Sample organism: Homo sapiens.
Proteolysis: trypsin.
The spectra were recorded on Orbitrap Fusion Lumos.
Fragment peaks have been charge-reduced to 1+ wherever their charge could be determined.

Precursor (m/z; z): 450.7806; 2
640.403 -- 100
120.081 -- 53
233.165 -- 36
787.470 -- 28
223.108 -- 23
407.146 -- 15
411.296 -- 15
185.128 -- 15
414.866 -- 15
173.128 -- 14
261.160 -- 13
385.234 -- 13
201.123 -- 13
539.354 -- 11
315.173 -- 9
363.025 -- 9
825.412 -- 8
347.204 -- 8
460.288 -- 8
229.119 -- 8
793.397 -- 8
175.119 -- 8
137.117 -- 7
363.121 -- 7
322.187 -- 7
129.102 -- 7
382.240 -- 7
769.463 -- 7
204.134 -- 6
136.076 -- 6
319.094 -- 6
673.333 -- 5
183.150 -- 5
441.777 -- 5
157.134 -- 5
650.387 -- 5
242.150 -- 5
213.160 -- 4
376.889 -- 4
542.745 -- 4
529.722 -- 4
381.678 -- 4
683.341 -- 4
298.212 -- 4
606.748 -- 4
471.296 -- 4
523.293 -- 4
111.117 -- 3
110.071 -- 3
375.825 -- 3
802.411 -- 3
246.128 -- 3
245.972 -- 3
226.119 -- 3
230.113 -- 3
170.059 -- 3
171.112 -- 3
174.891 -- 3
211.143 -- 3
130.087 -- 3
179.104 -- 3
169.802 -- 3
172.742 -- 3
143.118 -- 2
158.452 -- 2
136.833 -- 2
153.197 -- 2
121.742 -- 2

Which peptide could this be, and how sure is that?
#1 LFTQILR[Label:13C(6)15N(4)] - firm

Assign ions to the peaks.
185.13 -> y1; 298.21 -> y2; 411.30 -> y3; 539.35 -> y4; 640.40 -> y5; 787.47 -> y6; 261.16 -> b2; 769.46 -> y6-18; 385.23 -> y6-18^2+; 233.17 -> a2; 441.78 -> precursor-18^2+; 230.11 -> int TQ; 242.15 -> int QI; 120.08 -> immonium F

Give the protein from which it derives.
Ras-related protein R-Ras (RRAS, P10301), residues 122 to 128.

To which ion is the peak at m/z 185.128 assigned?
The peak at m/z 185.128 is assigned to y1, which represents the last residue (R), charge 1+.